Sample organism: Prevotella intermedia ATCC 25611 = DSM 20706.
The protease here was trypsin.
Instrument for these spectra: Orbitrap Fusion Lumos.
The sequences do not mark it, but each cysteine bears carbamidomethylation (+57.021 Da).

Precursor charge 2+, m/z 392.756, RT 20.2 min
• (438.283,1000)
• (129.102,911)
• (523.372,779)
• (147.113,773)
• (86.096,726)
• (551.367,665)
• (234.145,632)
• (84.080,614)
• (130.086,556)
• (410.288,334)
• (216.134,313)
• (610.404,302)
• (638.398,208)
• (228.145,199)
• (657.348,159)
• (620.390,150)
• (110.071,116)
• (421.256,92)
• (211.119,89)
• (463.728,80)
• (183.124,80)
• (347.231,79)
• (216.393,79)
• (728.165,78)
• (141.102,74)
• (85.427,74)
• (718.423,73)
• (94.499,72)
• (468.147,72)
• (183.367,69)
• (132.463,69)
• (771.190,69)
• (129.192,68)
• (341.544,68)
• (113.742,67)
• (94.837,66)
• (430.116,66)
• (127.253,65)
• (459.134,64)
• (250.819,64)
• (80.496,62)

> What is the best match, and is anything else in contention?
RAPLLSK [99%]

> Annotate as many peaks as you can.
m/z 84.080: imm K-NH3
m/z 86.096: imm L/I
m/z 129.102: y1-H2O+
m/z 130.086: y1-NH3+
m/z 147.113: y1+
m/z 211.119: b2-NH3+
m/z 216.134: y2-H2O+
m/z 228.145: b2+
m/z 234.145: y2+
m/z 347.231: y3+
m/z 410.288: a4+
m/z 421.256: b4-NH3+
m/z 438.283: b4+
m/z 523.372: a5+
m/z 551.367: b5+
m/z 610.404: a6+
m/z 620.390: b6-H2O+
m/z 638.398: b6+